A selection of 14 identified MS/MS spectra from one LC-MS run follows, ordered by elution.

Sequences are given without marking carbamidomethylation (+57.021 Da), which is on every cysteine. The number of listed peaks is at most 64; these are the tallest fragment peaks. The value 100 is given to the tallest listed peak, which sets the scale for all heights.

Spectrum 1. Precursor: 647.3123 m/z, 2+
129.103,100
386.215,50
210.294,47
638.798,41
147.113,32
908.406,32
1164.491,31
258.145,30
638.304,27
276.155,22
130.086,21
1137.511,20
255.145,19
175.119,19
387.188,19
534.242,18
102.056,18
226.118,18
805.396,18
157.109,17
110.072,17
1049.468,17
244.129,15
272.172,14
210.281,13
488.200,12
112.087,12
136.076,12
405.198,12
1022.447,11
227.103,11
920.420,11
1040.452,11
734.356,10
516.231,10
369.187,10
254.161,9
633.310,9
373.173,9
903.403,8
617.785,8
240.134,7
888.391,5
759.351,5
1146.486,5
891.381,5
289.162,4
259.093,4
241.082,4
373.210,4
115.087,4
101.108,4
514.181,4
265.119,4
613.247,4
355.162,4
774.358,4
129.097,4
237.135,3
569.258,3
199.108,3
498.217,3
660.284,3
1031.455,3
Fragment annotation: 175.12 = y1, 272.17 = y2, 386.22 = y3, 774.36 = y6, 903.40 = y7, 1040.45 = y8, 1137.51 = y9, 569.26 = y9++, 254.16 = b2, 908.41 = b7, 1022.45 = b8, 157.11 = y1-H2O, 255.15 = y2-NH3, 369.19 = y3-NH3, 237.14 = b2-NH3, 373.21 = b3-H2O, 891.38 = b7-NH3, 638.30 = parent-H2O++, 638.80 = parent-NH3++, 102.06 = imm. E, 110.07 = imm. H, 112.09 = imm. R-NH3
Possible sequences:
  RPHELCDNPR, probability 99%
Modifications: only the fixed ones | Matched intensity: 38% | Bond coverage: 7 of 9 | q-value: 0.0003 | Measured neutral mass: 1292.610 Da

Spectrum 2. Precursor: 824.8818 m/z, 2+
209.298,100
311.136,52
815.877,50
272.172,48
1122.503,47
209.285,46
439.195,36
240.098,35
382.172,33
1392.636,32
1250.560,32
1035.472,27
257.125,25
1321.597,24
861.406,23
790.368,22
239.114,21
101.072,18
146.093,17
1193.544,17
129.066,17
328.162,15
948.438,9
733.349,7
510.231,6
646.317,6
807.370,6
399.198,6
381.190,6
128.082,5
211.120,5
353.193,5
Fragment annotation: 272.17 = y2, 646.32 = y6, 733.35 = y7, 790.37 = y8, 861.41 = y9, 948.44 = y10, 1035.47 = y11, 1122.50 = y12, 1193.54 = y13, 1250.56 = y14, 1321.60 = y15, 1392.64 = y16, 257.13 = b2, 328.16 = b3, 399.20 = b4, 239.11 = b2-H2O, 240.10 = b2-NH3, 311.14 = b3-NH3, 381.19 = b4-H2O, 382.17 = b4-NH3, 439.20 = b5-NH3, 510.23 = b6-NH3, 101.07 = a1, 815.88 = parent-H2O++, 129.07 = internal AG
Possible sequences:
  QQAAGASSSAGSASSEPR, probability 99%
Modifications: none | Matched intensity: 77% | Bond coverage: 12 of 17 | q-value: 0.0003 | Measured neutral mass: 1647.749 Da

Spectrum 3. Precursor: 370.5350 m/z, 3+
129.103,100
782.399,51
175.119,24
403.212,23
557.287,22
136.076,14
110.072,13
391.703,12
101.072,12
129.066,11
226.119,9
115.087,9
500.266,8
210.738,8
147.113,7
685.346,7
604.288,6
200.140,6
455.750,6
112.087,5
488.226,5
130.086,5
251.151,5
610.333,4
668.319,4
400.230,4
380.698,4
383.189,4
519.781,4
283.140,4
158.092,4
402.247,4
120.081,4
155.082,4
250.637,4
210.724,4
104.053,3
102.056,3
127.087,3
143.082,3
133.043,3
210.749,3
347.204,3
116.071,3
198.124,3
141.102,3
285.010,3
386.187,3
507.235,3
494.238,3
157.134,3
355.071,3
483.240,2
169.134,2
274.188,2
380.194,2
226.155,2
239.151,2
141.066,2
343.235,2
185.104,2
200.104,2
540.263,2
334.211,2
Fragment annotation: 175.12 = y1, 403.21 = y3, 500.27 = y4, 250.64 = y4++, 557.29 = y5, 685.35 = y6, 782.40 = y7, 391.70 = y7++, 455.75 = y8++, 519.78 = y10++, 129.07 = b2, 200.10 = b3, 610.33 = b7, 158.09 = y1-NH3, 386.19 = y3-NH3, 483.24 = y4-NH3, 540.26 = y5-NH3, 668.32 = y6-NH3, 383.19 = y7-NH3++, 101.07 = a2, 127.09 = internal GP-CO, 155.08 = internal GP, 198.12 = internal PQ-CO, 200.14 = internal AK, 226.12 = internal PQ, 226.16 = internal KP, 283.14 = internal PQG, 380.19 = internal PQGP, 104.05 = imm. M, 112.09 = imm. R-NH3
Possible sequences:
  AGAKPQGPPMR, probability 99%
Modifications: none | Matched intensity: 51% | Bond coverage: 9 of 10 | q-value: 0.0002 | Measured neutral mass: 1108.583 Da

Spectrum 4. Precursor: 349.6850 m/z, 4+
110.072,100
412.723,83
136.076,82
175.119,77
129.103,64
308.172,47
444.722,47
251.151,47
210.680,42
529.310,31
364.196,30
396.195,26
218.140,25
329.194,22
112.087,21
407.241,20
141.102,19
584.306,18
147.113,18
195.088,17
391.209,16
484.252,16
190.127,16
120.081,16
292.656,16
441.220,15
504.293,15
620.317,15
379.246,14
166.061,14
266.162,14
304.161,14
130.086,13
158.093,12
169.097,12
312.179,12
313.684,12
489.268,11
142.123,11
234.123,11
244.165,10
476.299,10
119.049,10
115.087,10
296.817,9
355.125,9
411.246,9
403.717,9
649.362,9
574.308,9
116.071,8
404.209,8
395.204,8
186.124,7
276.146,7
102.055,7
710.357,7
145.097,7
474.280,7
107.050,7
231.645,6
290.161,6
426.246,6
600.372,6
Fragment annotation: 175.12 = y1, 304.16 = y2, 396.20 = y6++, 444.72 = y7++, 296.82 = y7+++, 251.15 = b2, 308.17 = b3, 407.24 = b4, 158.09 = y1-NH3, 484.25 = y4-CH4SO, 364.20 = y6-CH4SO++, 412.72 = y7-CH4SO++, 290.16 = b3-H2O, 379.25 = a4, 395.20 = internal HGVT, 102.06 = imm. E, 110.07 = imm. H, 112.09 = imm. R-NH3
Possible sequences:
  LHGVTPSRPM[+15.9949]ER, probability 98%
Modifications: oxidation on M10 | Matched intensity: 45% | Bond coverage: 7 of 11 | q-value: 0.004 | Measured neutral mass: 1394.711 Da

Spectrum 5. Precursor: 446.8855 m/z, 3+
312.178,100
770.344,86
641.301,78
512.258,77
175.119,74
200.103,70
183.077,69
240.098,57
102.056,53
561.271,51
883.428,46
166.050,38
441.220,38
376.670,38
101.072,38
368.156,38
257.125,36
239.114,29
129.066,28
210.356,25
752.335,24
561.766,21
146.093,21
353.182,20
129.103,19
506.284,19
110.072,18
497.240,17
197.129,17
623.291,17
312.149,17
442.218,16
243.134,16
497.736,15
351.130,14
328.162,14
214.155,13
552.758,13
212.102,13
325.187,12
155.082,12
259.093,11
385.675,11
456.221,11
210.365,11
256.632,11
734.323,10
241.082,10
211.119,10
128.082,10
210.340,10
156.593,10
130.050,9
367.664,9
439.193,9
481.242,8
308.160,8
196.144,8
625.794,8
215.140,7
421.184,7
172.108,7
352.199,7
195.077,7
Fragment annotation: 175.12 = y1, 312.18 = y2, 156.59 = y2++, 441.22 = y3, 512.26 = y4, 256.63 = y4++, 641.30 = y5, 770.34 = y6, 385.68 = y6++, 883.43 = y7, 442.22 = y7++, 200.10 = b2, 328.16 = b3, 456.22 = b4, 623.29 = y5-H2O, 312.15 = y5-H2O++, 752.34 = y6-H2O, 376.67 = y6-H2O++, 497.24 = y8-H2O++, 497.74 = y8-NH3++, 561.27 = y9-H2O++, 561.77 = y9-NH3++, 625.79 = y10-NH3++, 183.08 = b2-NH3, 439.19 = b4-NH3, 172.11 = a2, 215.14 = internal IE-CO, 241.08 = internal EE-H2O, 243.13 = internal IE, 257.13 = internal QQ, 259.09 = internal EE, 101.07 = imm. Q, 102.06 = imm. E, 110.07 = imm. H
Possible sequences:
  AQQQIEEAEHR, probability 99%
Modifications: none | Matched intensity: 69% | Bond coverage: 9 of 10 | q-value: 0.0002 | Measured neutral mass: 1337.635 Da

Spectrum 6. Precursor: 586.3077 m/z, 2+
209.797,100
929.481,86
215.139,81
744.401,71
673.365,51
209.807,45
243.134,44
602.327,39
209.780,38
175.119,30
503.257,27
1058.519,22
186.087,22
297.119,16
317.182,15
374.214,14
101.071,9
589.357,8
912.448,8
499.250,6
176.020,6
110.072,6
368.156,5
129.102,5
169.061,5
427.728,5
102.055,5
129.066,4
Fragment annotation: 175.12 = y1, 374.21 = y3, 503.26 = y4, 602.33 = y5, 673.37 = y6, 744.40 = y7, 929.48 = y9, 1058.52 = y10, 243.13 = b2, 499.25 = b5, 427.73 = y8-H2O++, 912.45 = y9-NH3, 215.14 = a2, 186.09 = internal GQ, 101.07 = imm. Q, 102.06 = imm. E
Possible sequences:
  IEGQAAVEQAR, probability 99%
Modifications: none | Matched intensity: 67% | Bond coverage: 8 of 10 | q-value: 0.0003 | Measured neutral mass: 1170.601 Da

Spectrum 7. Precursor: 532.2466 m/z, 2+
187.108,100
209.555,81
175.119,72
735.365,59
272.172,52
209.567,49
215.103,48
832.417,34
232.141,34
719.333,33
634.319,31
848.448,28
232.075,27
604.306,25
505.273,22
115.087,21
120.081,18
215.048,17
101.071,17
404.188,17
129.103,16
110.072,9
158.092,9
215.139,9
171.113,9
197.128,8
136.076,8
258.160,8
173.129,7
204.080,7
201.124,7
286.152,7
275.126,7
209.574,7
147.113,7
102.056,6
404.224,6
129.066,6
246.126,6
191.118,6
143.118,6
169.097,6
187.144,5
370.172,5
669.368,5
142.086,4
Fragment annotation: 175.12 = y1, 232.14 = y2, 404.19 = y4, 604.31 = y6, 719.33 = y7, 832.42 = y8, 232.08 = b2, 158.09 = y1-NH3, 204.08 = a2
Possible sequences:
  ACLDSIGDGR, probability 99%
Modifications: only the fixed ones | Matched intensity: 27% | Bond coverage: 6 of 9 | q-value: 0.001 | Measured neutral mass: 1062.479 Da

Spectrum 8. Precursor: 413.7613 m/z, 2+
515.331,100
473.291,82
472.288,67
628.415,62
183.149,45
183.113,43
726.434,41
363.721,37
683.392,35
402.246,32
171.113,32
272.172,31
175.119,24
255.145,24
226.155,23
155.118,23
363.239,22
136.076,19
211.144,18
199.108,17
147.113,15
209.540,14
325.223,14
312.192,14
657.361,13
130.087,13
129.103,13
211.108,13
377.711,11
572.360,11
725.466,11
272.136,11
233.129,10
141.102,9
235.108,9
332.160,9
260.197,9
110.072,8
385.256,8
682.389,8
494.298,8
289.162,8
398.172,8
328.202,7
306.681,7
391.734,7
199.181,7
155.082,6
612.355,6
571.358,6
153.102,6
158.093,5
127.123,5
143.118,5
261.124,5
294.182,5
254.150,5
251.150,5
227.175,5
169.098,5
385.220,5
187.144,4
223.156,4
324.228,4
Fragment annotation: 175.12 = y1, 289.16 = y2, 402.25 = y3, 515.33 = y4, 628.42 = y5, 725.47 = y6, 363.24 = y6++, 199.11 = b2, 312.19 = b3, 158.09 = y1-NH3, 272.14 = y2-NH3, 385.22 = y3-NH3, 294.18 = b3-H2O, 171.11 = a2, 324.23 = internal PIL
Possible sequences:
  TPILINR, probability 99%
Modifications: none | Matched intensity: 31% | Bond coverage: 6 of 6 | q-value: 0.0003 | Measured neutral mass: 825.508 Da

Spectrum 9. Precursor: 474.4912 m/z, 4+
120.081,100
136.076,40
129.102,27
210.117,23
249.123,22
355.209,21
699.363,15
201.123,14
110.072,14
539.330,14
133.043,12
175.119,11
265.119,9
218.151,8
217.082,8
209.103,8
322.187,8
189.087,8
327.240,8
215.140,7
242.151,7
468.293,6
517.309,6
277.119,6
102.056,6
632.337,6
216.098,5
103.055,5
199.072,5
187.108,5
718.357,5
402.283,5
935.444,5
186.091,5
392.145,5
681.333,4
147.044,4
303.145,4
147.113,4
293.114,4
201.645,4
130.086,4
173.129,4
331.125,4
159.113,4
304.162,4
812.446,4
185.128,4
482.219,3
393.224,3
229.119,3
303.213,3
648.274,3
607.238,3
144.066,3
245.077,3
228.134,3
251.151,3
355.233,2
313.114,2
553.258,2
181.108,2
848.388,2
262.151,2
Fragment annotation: 175.12 = y1, 303.21 = y2, 402.28 = y3, 201.65 = y3++, 517.31 = y4, 632.34 = y5, 935.44 = y8, 681.33 = y12++, 293.11 = b2, 265.12 = a2, 102.06 = imm. E, 136.08 = imm. Y
Possible sequences:
  YELKPSELDSTDDVKR, probability 99%
Modifications: none | Matched intensity: 19% | Bond coverage: 8 of 15 | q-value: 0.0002 | Measured neutral mass: 1893.936 Da

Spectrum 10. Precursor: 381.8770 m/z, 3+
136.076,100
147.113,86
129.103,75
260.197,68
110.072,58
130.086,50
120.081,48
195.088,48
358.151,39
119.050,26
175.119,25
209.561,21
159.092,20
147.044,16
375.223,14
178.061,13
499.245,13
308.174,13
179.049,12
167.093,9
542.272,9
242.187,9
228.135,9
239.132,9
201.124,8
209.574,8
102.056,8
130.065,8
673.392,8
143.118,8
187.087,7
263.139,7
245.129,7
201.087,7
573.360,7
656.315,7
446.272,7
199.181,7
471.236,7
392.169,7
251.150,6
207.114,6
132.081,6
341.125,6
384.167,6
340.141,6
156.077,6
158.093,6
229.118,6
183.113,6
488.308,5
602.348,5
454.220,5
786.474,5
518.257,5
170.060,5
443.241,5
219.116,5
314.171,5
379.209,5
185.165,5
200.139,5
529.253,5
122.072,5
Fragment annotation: 147.11 = y1, 260.20 = y2, 375.22 = y3, 488.31 = y4, 602.35 = y5, 673.39 = y6, 786.47 = y7, 358.15 = b3, 471.24 = b4, 542.27 = b5, 656.32 = b6, 129.10 = y1-H2O, 130.09 = y1-NH3, 242.19 = y2-H2O, 340.14 = b3-H2O, 443.24 = a4, 167.09 = internal GH-CO, 195.09 = internal GH, 200.14 = internal NL-CO, 201.12 = internal LD-CO, 228.14 = internal NL, 229.12 = internal LD, 251.15 = internal HI, 308.17 = internal GHI, 379.21 = internal GHIA, 110.07 = imm. H, 136.08 = imm. Y
Possible sequences:
  YGHIANLDLK, probability 99%
Modifications: none | Matched intensity: 64% | Bond coverage: 7 of 9 | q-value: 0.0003 | Measured neutral mass: 1142.609 Da

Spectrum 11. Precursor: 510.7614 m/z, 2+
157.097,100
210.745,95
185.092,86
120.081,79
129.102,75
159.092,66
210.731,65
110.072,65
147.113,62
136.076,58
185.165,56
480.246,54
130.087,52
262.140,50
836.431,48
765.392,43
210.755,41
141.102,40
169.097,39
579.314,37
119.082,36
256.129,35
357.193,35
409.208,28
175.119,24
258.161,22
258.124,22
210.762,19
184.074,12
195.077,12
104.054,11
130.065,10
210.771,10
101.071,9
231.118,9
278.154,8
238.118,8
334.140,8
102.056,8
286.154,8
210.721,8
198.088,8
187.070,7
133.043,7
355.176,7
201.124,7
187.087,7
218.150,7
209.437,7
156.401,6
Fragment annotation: 147.11 = y1, 262.14 = y2, 409.21 = y3, 480.25 = y4, 579.31 = y5, 765.39 = y6, 836.43 = y7, 185.09 = b2, 256.13 = b3, 129.10 = y1-H2O, 130.09 = y1-NH3, 238.12 = b3-H2O, 157.10 = a2, 141.10 = internal PA-CO, 169.10 = internal PA, 258.12 = internal AW, 258.16 = internal WV-CO, 286.15 = internal WV, 334.14 = internal AFD, 355.18 = internal PAW, 357.19 = internal AWV, 120.08 = imm. F, 159.09 = imm. W
Possible sequences:
  SPAWVAFDK, probability 99%
Modifications: none | Matched intensity: 62% | Bond coverage: 7 of 8 | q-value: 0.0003 | Measured neutral mass: 1019.508 Da

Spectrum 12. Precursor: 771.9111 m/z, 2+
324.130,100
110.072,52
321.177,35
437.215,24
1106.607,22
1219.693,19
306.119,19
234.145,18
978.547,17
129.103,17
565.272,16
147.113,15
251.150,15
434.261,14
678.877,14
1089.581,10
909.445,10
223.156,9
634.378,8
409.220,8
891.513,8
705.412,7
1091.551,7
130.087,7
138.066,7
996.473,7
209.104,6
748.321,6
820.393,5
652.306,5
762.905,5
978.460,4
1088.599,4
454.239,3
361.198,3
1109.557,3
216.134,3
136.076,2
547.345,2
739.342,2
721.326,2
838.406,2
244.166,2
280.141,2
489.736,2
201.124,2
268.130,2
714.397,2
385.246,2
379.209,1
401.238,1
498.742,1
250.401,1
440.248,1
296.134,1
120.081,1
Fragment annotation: 147.11 = y1, 234.15 = y2, 321.18 = y3, 434.26 = y4, 547.35 = y5, 634.38 = y6, 705.41 = y7, 891.51 = y9, 978.55 = y10, 1106.61 = y11, 1219.69 = y12, 678.88 = y13++, 714.40 = y14++, 324.13 = b3, 437.22 = b4, 565.27 = b5, 652.31 = b6, 739.34 = b7, 838.41 = b8, 909.45 = b9, 996.47 = b10, 498.74 = b10++, 1109.56 = b11, 129.10 = y1-H2O, 130.09 = y1-NH3, 216.13 = y2-H2O, 1088.60 = y11-H2O, 1089.58 = y11-NH3, 306.12 = b3-H2O, 721.33 = b7-H2O, 820.39 = b8-H2O, 978.46 = b10-H2O, 489.74 = b10-H2O++, 1091.55 = b11-H2O, 296.13 = a3, 409.22 = a4, 762.91 = parent-H2O++, 201.12 = internal SL, 209.10 = internal AH, 223.16 = internal HL-CO, 251.15 = internal HL, 379.21 = internal HLQ, 385.25 = internal ASLL, 401.24 = internal SLLS, 110.07 = imm. H
Possible sequences:
  DAHLQSSVASLLSSK, probability 99%
Modifications: none | Matched intensity: 95% | Bond coverage: 14 of 14 | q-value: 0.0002 | Measured neutral mass: 1541.808 Da

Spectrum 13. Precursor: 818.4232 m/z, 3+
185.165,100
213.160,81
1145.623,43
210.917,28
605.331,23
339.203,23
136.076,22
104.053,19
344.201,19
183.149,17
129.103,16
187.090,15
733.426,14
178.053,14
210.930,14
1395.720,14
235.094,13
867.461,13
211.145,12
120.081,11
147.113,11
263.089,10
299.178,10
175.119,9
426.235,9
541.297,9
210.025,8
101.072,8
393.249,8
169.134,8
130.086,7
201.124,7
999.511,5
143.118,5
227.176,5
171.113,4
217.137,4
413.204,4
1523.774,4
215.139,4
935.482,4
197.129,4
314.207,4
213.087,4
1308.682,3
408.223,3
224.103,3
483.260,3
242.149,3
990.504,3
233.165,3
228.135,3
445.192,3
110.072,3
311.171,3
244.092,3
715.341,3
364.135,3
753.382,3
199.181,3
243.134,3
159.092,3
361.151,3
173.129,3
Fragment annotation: 147.11 = y1, 393.25 = y3, 197.13 = y3++, 605.33 = y5, 733.43 = y6, 935.48 = y8, 1145.62 = y10, 1308.68 = y11, 1395.72 = y12, 1523.77 = y13, 867.46 = y15++, 213.16 = b2, 344.20 = b3, 129.10 = y1-H2O, 130.09 = y1-NH3, 753.38 = y13-H2O++, 185.17 = a2, 173.13 = internal LS-CO, 183.15 = internal PI-CO, 201.12 = internal LS, 211.15 = internal PI, 213.09 = internal PD, 235.09 = internal MM-CO, 242.15 = internal IQ, 263.09 = internal MM, 339.20 = internal PIQ, 364.14 = internal MMT, 413.20 = internal PLSD, 426.24 = internal SPIQ, 541.30 = internal PLSDK, 101.07 = imm. Q, 104.05 = imm. M, 120.08 = imm. F, 136.08 = imm. Y
Possible sequences:
  VIMMTGSPIQSYPLSDKPDFVK, probability 99%
Modifications: none | Matched intensity: 75% | Bond coverage: 12 of 21 | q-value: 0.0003 | Measured neutral mass: 2452.248 Da

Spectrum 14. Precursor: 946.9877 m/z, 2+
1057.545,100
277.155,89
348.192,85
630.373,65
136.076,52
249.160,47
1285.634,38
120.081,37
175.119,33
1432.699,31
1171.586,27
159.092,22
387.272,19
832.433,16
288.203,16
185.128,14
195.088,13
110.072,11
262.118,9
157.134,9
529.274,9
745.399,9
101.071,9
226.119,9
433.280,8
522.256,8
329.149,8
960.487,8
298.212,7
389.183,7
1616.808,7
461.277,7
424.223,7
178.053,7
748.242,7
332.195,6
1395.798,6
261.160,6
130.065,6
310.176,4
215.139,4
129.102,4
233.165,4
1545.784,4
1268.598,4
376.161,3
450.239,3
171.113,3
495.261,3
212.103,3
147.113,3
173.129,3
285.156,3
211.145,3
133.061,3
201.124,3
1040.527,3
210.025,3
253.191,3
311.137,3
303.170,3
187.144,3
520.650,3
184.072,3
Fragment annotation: 175.12 = y1, 288.20 = y2, 387.27 = y3, 630.37 = y5, 745.40 = y6, 832.43 = y7, 960.49 = y8, 1057.55 = y9, 529.27 = y9++, 1171.59 = y10, 1285.63 = y11, 1432.70 = y12, 1545.78 = y13, 1616.81 = y14, 277.16 = b2, 348.19 = b3, 461.28 = b4, 1040.53 = y9-NH3, 1268.60 = y11-NH3, 249.16 = a2, 433.28 = a4, 157.13 = internal LA-CO, 185.13 = internal LA, 212.10 = internal NP, 226.12 = internal PQ, 233.17 = internal LF-CO, 261.16 = internal LF, 262.12 = internal FN, 298.21 = internal LAL, 332.20 = internal ALF, 376.16 = internal FNN, 101.07 = imm. Q, 120.08 = imm. F, 136.08 = imm. Y, 159.09 = imm. W
Possible sequences:
  YLALFNNPQSDGWVIR, probability 99%
Modifications: none | Matched intensity: 85% | Bond coverage: 13 of 15 | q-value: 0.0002 | Measured neutral mass: 1891.961 Da

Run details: The biological source of the sample is Macrostomum lignano. Protease used: trypsin. Fragmentation by HCD; spectra measured on Q Exactive.